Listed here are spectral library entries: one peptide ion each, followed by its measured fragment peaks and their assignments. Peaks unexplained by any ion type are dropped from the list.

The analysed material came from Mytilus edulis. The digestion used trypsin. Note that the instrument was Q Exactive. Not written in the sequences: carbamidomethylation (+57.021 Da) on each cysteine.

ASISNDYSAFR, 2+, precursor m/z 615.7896
-----
[86.096,999] "imm L/I"
[959.419,775] "y8"
[643.317,343] "y5"
[872.384,237] "y7"
[175.118,200] "y1"
[173.128,195] "int. SI-CO"
[758.344,185] "y6"
[480.254,155] "y4"
[136.075,133] "imm Y"
[254.148,101] "b3-H2O"
[120.080,100] "imm F"
[201.122,99] "int. SI"
[942.397,84] "y8-NH3"
[159.076,81] "b2"
[1072.507,71] "y9"
[131.081,60] "a2"
[317.108,48] "int. SND"
[941.403,47] "y8-H2O"
[158.092,46] "y1-NH3"
[183.112,43] "int. SI-H2O"
[305.159,42] "y2-NH3"
[141.065,41] "b2-H2O"
[87.055,36] "imm N"
[393.221,35] "y3"
-----
Estimated confidence: firm

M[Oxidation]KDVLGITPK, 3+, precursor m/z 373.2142
-----
[86.097,999] "imm L/I"
[244.165,792] "y2"
[515.317,418] "y5"
[490.231,313] "b4"
[84.081,236] "imm K-NH3"
[345.212,232] "y3"
[391.163,218] "b3"
[147.112,197] "y1"
[129.102,162] "y1-H2O"
[143.117,153] "int. LG-CO"
[226.154,140] "y2-H2O"
[171.112,123] "int. LG"
[462.236,113] "a4"
[276.137,111] "b2"
[130.086,74] "y1-NH3"
[426.233,73] "b4-CH4SO"
[497.311,41] "y5-H2O"
[212.138,40] "b2-CH4SO"
[272.158,36] "int. GIT"
[199.107,35] "int. TP"
[327.165,35] "b3-CH4SO"
[101.107,30] "imm K"
[472.226,29] "b4-H2O"
-----
Estimated confidence: firm

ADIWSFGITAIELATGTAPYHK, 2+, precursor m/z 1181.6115
-----
[1472.763,999] "y14"
[1642.858,874] "y16"
[544.284,790] "y4"
[1187.605,640] "y11"
[874.429,617] "y8"
[945.477,511] "y9"
[1058.566,350] "y10"
[1300.704,339] "y12"
[1371.709,267] "y13"
[773.386,247] "y7"
[1876.967,244] "y18"
[387.200,136] "int. IWS"
-----
Estimated confidence: firm

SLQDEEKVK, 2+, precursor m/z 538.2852
-----
[173.128,999] "a2"
[129.102,381] "y1-H2O"
[875.444,243] "y7"
[747.387,237] "y6"
[858.421,214] "y7-NH3"
[86.097,211] "imm L/I"
[101.071,196] "imm Q"
[429.715,191] "y7-NH3²⁺"
[147.112,181] "y1"
[84.081,177] "imm K-NH3"
[201.123,156] "b2"
[429.221,134] "y7-H2O²⁺"
[84.045,118] "imm E-H2O"
[130.086,117] "y1-NH3"
[632.359,92] "y5"
[374.276,75] "y3"
[246.181,62] "y2"
[503.318,56] "y4"
[857.431,54] "y7-H2O"
[244.093,50] "int. QD"
[102.055,47] "imm E"
[438.226,43] "y7²⁺"
[374.118,33] "int. DEE"
[494.766,31] "y8²⁺"
-----
Estimated confidence: firm

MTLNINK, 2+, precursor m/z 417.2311
-----
[86.096,999] "imm L/I"
[104.053,923] "imm M"
[129.102,636] "y1-H2O"
[84.081,424] "imm K-NH3"
[261.155,350] "y2"
[228.133,317] "int. LN"
[205.100,309] "a2"
[601.365,307] "y5"
[147.112,241] "y1"
[702.412,235] "y6"
[488.281,228] "y4"
[130.086,202] "y1-NH3"
[200.139,161] "int. LN-CO"
[329.181,160] "int. TLN"
[374.238,149] "y3"
[187.143,142] "int. TL-CO"
[233.094,128] "b2"
[87.055,119] "imm N"
[215.138,112] "int. TL"
[74.060,108] "imm T"
[215.084,89] "b2-H2O"
[244.128,88] "y2-NH3"
[197.127,85] "int. TL-H2O"
[471.254,72] "y4-NH3"
-----
Estimated confidence: firm